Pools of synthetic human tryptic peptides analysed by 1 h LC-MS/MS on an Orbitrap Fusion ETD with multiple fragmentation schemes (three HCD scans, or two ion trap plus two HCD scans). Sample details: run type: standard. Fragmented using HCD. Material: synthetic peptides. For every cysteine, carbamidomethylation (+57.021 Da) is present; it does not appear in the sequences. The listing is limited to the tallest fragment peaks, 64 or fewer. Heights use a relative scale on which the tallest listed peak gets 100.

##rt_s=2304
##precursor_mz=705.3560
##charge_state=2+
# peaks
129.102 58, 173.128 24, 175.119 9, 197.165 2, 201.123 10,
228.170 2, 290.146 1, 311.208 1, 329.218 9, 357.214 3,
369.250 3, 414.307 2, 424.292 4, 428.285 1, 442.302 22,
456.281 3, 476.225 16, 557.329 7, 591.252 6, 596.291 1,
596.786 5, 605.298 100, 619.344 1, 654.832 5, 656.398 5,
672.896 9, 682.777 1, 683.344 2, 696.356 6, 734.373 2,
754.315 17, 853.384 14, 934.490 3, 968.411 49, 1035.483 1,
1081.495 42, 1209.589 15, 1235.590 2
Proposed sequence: TVKIDVYDWDR
Match probability: 99%
Elemental formula: C64H96N16O20
Monoisotopic mass: 1408.6987 Da
Precursor neutral mass: 1408.697 Da
Labelled peaks: 173.128: a_2; 175.119: y_1; 201.123: b_2; 228.170: int(VK); 290.146: y_2; 311.208: b_3-H2O; 329.218: b_3; 357.214: int(KID); 414.307: a_4; 424.292: b_4-H2O; 442.302: b_4; 456.281: int(VKID); 476.225: y_3; 557.329: b_5; 591.252: y_4; 596.291: y_9-H2O^2; 596.786: y_9-NH3^2; 605.298: y_9^2; 654.832: y_10^2; 656.398: b_6; 696.356: precursor-H2O^2; 754.315: y_5; 853.384: y_6; 934.490: b_8; 968.411: y_7; 1081.495: y_8; 1209.589: y_9; 1235.590: b_10